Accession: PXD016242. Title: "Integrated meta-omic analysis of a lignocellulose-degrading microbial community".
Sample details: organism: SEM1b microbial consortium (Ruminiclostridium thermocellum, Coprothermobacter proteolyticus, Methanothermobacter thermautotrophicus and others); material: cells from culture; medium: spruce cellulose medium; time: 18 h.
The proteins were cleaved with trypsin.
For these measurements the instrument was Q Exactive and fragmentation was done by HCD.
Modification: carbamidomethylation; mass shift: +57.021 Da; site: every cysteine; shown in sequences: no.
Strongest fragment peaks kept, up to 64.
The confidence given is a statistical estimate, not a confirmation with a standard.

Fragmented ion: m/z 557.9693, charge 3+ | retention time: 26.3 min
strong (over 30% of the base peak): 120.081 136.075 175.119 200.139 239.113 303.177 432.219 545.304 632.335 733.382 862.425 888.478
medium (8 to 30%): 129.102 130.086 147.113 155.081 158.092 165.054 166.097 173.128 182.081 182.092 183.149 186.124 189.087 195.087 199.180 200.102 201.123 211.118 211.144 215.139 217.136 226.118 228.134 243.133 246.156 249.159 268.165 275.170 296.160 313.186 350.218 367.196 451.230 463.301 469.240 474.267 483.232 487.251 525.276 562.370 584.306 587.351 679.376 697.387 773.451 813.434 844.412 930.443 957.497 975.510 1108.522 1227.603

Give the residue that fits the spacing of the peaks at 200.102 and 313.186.
Difference 113.084, in line with leucine or isoleucine (L/I) (residue mass 113.084).

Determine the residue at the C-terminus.
Arginine [R].

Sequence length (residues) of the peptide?
Residues: 16.

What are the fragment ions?
175.119 y1, 246.156 y2, 303.177 y3, 432.219 y4, 545.304 y5, 632.335 y6, 733.382 y7, 367.196 y7^2, 862.425 y8, 975.510 y9, 200.102 b2, 313.186 b3, 487.251 b5, 584.306 b6, 697.387 b7, 158.092 y1-17, 844.412 y8-18, 957.497 y9-18, 182.092 b2-18, 296.160 b3-17, 469.240 b5-18, 679.376 b7-18, 173.128 internal IS-28, 183.149 internal PL-28, 189.087 internal TS, 201.123 internal IS, 211.144 internal PL, 215.139 internal LE-28, 243.133 internal LE

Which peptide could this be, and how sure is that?
QAISSPLLETSIEGAR
Probability: 0.99

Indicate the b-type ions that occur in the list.
b2, b3, b5, b6 and b7.